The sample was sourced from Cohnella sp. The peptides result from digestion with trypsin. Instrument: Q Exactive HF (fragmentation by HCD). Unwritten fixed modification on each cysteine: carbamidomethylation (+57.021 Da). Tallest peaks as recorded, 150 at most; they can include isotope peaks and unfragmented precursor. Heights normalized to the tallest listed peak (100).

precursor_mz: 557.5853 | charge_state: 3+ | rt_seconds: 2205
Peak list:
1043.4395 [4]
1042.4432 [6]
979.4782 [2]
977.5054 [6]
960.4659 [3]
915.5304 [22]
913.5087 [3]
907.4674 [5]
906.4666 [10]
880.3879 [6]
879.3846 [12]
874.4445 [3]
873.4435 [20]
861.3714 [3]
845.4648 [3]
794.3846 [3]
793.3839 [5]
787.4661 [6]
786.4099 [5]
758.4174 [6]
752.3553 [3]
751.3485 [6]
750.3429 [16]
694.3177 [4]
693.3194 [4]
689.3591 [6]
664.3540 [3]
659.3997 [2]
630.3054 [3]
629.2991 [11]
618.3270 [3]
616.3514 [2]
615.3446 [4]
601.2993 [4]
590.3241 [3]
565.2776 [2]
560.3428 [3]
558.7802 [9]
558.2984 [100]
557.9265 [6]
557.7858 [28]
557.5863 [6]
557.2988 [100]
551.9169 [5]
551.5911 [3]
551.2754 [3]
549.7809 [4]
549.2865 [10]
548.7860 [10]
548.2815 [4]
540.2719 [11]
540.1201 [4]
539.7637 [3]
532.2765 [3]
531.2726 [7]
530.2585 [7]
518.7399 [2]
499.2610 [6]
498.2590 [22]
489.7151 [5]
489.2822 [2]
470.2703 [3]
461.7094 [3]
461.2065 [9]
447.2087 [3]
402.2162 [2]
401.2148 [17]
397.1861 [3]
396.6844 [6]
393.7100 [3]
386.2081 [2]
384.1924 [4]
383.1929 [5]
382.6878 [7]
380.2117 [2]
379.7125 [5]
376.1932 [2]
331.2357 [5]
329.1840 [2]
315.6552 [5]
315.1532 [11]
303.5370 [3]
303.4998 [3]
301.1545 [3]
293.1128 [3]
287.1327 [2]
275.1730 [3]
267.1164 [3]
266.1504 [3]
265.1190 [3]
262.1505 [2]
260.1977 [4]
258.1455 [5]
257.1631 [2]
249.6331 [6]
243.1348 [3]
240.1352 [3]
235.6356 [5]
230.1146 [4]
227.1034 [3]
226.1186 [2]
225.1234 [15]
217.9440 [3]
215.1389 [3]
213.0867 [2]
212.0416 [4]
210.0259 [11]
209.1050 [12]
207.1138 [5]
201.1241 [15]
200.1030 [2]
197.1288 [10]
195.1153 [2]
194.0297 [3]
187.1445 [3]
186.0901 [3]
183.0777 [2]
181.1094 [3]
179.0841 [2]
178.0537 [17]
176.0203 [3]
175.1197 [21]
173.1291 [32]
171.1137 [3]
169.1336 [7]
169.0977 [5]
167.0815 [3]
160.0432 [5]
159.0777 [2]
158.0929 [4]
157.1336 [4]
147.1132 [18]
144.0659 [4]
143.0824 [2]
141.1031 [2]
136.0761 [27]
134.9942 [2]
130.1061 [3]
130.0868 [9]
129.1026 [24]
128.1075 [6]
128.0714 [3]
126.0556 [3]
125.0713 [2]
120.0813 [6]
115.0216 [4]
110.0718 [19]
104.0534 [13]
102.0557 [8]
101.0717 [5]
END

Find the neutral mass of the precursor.
Applying (m/z − 1.00728) × 3 yields 1669.734 Da.

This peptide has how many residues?
The peptide is 13 residues long.

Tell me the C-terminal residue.
R = arginine.

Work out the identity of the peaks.
175.12 -> y1 +R, 401.21 -> y3 +PE, 530.26 -> y4 +E, 693.32 -> y5 +Y, 750.34 -> y6 +G, 879.38 -> y7 +E, 1042.44 -> y8 +Y, 498.26 -> b4, 249.63 -> b4^2, 629.30 -> b5 +M, 315.15 -> b5^2, 396.68 -> b6^2 +Y, 461.21 -> b7^2 +E, 489.72 -> b8^2 +G, 158.09 -> y1-NH3, 287.13 -> y2-NH3, 861.37 -> y7-H2O, 557.59 -> prec^3, 102.06 -> Imm-E, 104.05 -> Imm-M, 110.07 -> Imm-H, 120.08 -> Imm-F, 136.08 -> Imm-Y, 315.66 -> b5^2 M+1, 397.19 -> b6^2 M+1, 402.22 -> y3 M+1, 461.71 -> b7^2 M+1, 499.26 -> b4 M+1, 630.31 -> b5 M+1, 694.32 -> y5 M+1, 751.35 -> y6 M+1, 752.36 -> y6 M+2, 880.39 -> y7 M+1, 1043.44 -> y8 M+1

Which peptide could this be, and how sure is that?
GRFHMYEGYEPER
Reliability: almost certain
Other contenders: n/a

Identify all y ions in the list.
y1, y3, y4, y5, y6, y7 and y8.